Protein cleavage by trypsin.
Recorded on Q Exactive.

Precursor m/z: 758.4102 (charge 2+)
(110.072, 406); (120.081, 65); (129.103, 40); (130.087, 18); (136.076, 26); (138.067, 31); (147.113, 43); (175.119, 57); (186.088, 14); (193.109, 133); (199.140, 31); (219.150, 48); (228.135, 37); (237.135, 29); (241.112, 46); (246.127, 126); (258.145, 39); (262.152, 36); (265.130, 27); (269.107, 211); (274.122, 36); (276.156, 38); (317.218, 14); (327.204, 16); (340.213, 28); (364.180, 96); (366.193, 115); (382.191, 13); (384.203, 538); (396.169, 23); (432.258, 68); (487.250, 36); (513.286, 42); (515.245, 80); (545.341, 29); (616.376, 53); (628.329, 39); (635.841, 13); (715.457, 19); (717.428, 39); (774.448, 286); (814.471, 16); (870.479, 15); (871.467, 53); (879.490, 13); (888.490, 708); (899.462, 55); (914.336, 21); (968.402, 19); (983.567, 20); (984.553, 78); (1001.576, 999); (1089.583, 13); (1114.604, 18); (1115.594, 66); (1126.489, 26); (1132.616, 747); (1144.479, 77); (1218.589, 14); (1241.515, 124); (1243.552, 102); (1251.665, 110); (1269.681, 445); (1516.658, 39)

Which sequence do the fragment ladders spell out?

Charge 2+ and m/z 758.4102 put the neutral mass of the precursor at 1514.806 Da.

Reading the y ions from the C-terminus, with water plus a proton (19.018) as the start:
y1 175.119: +156.101 = R
y2 262.152: +87.033 = S
y4 432.258: +170.106 = maybe A + V, or G + L/I; order not shown
y5 545.341: +113.083 = L/I
y6 616.376: +71.035 = A
y7 717.428: +101.052 = T
y8 774.448: +57.020 = G
y9 888.490: +114.042 = N
y10 1001.576: +113.086 = L/I
y11 1132.616: +131.040 = M
y12 1269.681: +137.065 = H
MH+ minus the last y ion: 246.13 = maybe F + V; order not shown

b ladder from the N-terminus, baseline proton = 1.007:
b 384.203: +383.196 = an unresolved gap
b 515.245: +131.042 = M
b 628.329: +113.084 = L/I

Putting the steps together: {246.13}HMLNGTAL{170.106}SR. This is not a full sequence. Any L could be I.

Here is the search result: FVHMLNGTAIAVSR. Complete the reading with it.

246.13: FV, 246.137 by calculation
170.106: AV, 170.106 by calculation
The whole peptide comes to 1514.803 Da, against 1514.806 measured.

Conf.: almost certain, 99%
Explained peaks: 175.119 (y1+); 262.152 (y2+); 432.258 (y4+); 545.341 (y5+); 616.376 (y6+); 717.428 (y7+); 774.448 (y8+); 888.490 (y9+); 1001.576 (y10+); 1132.616 (y11+); 1269.681 (y12+); 384.203 (b3+); 515.245 (b4+); 628.329 (b5+); 870.479 (y9-H2O+); 871.467 (y9-NH3+); 983.567 (y10-H2O+); 984.553 (y10-NH3+); 1114.604 (y11-H2O+); 1115.594 (y11-NH3+); 1251.665 (y12-H2O+); 366.193 (b3-H2O+); 219.150 (a2+); 487.250 (a4+); 228.135 (internal-LN); 237.135 (internal-VH); 241.112 (internal-HM-CO); 258.145 (internal-AVS); 269.107 (internal-HM); 382.191 (internal-HML); 110.072 (immonium H); 120.081 (immonium F)